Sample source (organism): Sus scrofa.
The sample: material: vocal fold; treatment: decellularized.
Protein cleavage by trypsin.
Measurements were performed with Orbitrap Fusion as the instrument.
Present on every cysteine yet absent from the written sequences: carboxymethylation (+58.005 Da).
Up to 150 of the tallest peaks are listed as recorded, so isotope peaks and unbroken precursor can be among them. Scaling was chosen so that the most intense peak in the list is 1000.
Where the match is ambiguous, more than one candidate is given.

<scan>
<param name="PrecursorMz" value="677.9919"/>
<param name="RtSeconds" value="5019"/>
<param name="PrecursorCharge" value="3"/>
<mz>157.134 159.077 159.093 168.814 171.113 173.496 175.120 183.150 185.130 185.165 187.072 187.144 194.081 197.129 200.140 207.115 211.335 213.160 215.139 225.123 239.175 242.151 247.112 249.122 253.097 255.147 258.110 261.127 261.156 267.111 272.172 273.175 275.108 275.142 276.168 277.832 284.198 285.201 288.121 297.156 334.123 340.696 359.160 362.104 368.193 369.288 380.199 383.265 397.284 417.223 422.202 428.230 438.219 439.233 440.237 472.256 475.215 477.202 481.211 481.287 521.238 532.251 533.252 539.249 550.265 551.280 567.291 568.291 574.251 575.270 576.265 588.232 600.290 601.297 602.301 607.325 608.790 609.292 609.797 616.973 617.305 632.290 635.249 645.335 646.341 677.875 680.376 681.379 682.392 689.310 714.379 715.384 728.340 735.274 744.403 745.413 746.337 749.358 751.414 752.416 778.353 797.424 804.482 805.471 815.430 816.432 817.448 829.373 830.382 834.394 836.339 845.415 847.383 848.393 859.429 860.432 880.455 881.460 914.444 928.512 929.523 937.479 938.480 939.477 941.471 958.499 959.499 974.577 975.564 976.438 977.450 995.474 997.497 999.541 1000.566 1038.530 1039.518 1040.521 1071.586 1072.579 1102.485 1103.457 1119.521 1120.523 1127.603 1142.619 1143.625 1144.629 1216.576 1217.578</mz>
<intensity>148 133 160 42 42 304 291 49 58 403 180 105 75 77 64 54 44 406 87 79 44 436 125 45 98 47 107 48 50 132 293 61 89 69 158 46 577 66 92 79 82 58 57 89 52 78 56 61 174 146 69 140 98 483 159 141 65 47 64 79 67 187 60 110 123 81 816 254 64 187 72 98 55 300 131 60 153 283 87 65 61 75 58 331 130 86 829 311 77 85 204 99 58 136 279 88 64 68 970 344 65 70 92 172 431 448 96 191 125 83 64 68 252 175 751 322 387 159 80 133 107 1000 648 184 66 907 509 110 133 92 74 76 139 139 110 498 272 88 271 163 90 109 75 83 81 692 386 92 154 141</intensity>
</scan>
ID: LQWM[Oxidation]GGGTFTGEALQYTR 99%
Formula: C90H134N24O28S; Matched intensity: 38%; Neutral mass: 2030.954 Da
Ions assigned: 159.093 = W immonium | 175.120 = y_1 | 225.123 = b_2-NH3 | 242.151 = b_2 | 258.110 = int GEA | 275.142 = y_4-H2O++ | 276.168 = y_2 | 288.121 = int TGE | 340.696 = y_5++ | 359.160 = int TGEA | 422.202 = y_3-NH3 | 428.230 = b_3 | 439.233 = y_3 | 440.237 = y_3 iso1 | 550.265 = y_4-NH3 | 567.291 = y_4 | 568.291 = b_5-CH4SO | 575.270 = b_4 | 632.290 = b_5 | 680.376 = y_5 | 681.379 = y_5 iso1 | 689.310 = b_6 | 746.337 = b_7 | 751.414 = y_6 | 752.416 = y_6 iso1 | 829.373 = b_8-H2O | 830.382 = b_8-H2O iso1 | 847.383 = b_8 | 848.393 = b_8 iso1 | 880.455 = y_7 | 881.460 = y_7 iso1 | 937.479 = y_8 | 938.480 = y_8 iso1 | 939.477 = y_8 iso2 | 976.438 = b_9-H2O | 977.450 = b_9-H2O iso1 | 1038.530 = y_9
Likely also present: LVAIVDVIDQNR (2+, m/z 677.89): 213.160 = b_2 | 284.198 = b_3 | 397.284 = b_4 | 417.223 = y_3 | 532.251 = y_4 | 645.335 = y_5 | 744.403 = y_6 | 859.429 = y_7 | 958.499 = y_8 | 1071.586 = y_9 | 1142.619 = y_10